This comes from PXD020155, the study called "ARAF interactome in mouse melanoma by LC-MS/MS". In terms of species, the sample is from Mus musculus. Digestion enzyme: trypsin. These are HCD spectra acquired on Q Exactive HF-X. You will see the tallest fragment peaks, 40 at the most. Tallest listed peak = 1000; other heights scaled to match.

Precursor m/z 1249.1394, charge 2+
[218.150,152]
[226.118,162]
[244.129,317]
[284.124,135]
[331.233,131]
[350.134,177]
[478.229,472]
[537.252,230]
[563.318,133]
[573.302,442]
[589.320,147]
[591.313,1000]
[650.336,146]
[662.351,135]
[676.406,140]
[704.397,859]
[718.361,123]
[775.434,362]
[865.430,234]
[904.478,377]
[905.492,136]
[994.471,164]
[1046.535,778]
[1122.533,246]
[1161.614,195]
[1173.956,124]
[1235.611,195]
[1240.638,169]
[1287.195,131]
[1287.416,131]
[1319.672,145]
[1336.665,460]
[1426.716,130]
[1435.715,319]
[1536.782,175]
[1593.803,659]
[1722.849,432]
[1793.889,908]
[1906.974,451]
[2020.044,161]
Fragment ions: y2 (218.150), int(DK) (244.129), y3 (331.233), b3 (350.134), b4 (478.229), a5 (563.318), b5-H2O (573.302), y5 (589.320), b5 (591.313), a6 (676.406), b6 (704.397), y6 (718.361), b7 (775.434), y7 (865.430), b8 (904.478), y8 (994.471), y9 (1122.533), b11 (1161.614), y10 (1235.611), y11 (1336.665), y13 (1536.782), y14 (1593.803), y15 (1722.849), y16 (1793.889), y17 (1906.974), y18 (2020.044)
Candidate peptides:
#1 YADKLIAEGTVTLQEFEEEIAK: 0.99
Mods: none
Matched intensity: 76%
Bond coverage: 16 of 21
Order not fixed by the main ion series: Y1-D3, T10-V11, A21-K22